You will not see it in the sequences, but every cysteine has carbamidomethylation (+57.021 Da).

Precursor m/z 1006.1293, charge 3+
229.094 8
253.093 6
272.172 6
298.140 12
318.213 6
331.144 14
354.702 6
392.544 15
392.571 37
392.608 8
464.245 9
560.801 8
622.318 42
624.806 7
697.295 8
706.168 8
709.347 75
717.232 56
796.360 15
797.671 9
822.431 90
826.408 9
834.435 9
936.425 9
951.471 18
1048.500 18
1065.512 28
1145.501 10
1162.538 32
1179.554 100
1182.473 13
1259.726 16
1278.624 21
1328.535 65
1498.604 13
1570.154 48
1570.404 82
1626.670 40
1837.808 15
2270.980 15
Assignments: 464.245 y4; 622.318 y6 +GT; 709.347 y7 +S; 822.431 y8 +L; 951.471 y9 +E; 1065.512 y10 +N; 1179.554 y11 +N; 1278.624 y12 +V; 331.144 b3 +CLG; 717.232 b6 +CQ(-17.03)D; 1328.535 b11; 1837.808 b16; 1048.500 y10-NH3; 1162.538 y11-NH3; 1145.501 b20-H2O 2+; 229.094 NN internal; 253.093 DH internal; 298.140 PAE internal
Best hit: CLGCQ(-17.03)DIVDHFPAEIVNNELSGTSTTR
How sure: uncertain, 40%
Observed mass: 3015.366 Da

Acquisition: Species of origin: Schistosoma mansoni. Protein cleavage by trypsin.